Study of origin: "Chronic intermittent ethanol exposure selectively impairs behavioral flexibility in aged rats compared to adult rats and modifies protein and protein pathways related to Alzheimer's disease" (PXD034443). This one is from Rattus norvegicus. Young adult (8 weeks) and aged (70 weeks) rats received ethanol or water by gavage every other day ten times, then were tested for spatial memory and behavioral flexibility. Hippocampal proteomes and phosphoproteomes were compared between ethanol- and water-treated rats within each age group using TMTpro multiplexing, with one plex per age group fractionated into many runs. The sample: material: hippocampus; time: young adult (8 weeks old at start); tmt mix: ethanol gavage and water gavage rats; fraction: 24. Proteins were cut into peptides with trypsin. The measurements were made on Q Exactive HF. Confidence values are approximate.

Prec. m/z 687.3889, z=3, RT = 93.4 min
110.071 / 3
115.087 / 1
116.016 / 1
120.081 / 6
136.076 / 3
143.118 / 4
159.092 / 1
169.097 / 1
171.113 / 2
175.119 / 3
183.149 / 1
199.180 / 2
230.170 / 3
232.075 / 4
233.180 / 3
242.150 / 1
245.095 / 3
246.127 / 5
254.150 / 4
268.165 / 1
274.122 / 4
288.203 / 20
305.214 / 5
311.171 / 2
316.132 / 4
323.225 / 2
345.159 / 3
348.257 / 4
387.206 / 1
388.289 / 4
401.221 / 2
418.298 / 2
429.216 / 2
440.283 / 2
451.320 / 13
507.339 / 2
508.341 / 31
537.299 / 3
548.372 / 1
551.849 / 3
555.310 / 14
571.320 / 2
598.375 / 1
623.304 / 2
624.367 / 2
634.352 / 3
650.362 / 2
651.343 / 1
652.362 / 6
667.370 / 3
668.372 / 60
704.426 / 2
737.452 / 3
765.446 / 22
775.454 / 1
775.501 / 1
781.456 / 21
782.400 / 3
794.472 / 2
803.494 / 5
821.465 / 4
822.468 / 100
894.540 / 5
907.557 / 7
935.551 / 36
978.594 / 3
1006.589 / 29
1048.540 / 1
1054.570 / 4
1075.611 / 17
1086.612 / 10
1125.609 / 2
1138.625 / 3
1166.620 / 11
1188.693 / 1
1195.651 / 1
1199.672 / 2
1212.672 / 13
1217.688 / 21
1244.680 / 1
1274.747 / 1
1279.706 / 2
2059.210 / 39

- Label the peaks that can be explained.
  y1 +K[+304.2071] (451.320), y2 +G (508.341), y3 +C[+57.0215] (668.372), y4 +I (781.456), y5 +L (894.540), y6 +C[+57.0215] (1054.570), y7 +A (1125.609), b2 +[+304.2071]-YS (555.310), b3 +P (652.362), b4 +L (765.446), b5 +G (822.468), b6 +I (935.551), b7 +A (1006.589), b8 +C[+57.0215] (1166.620), b9 +L (1279.706), y3-H2O (650.362), y3-NH3 (651.343), b2-H2O (537.299), b3-H2O (634.352), a1 (440.283), a3 (624.367), a4 (737.452), a5 (794.472), a6 (907.557), a7 (978.594), a8 (1138.625), int(LG-CO) (143.118), int(LG) (171.113), int(AC[+57.0215]) (232.075), int(GIA) (242.150), int(C[+57.0215]L-CO) (246.127), int(PLG) (268.165), int(C[+57.0215]L) (274.122), int(IAC[+57.0215]) (345.159), int(C[+57.0215]LI) (387.206), imm. Y (136.076), whole tag (305.214)

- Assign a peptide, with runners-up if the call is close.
  [+304.2071]-YSPLGIAC[+57.0215]LIC[+57.0215]GK[+304.2071] (firm)

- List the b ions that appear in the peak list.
  b2, b3, b4, b5, b6, b7, b8 and b9.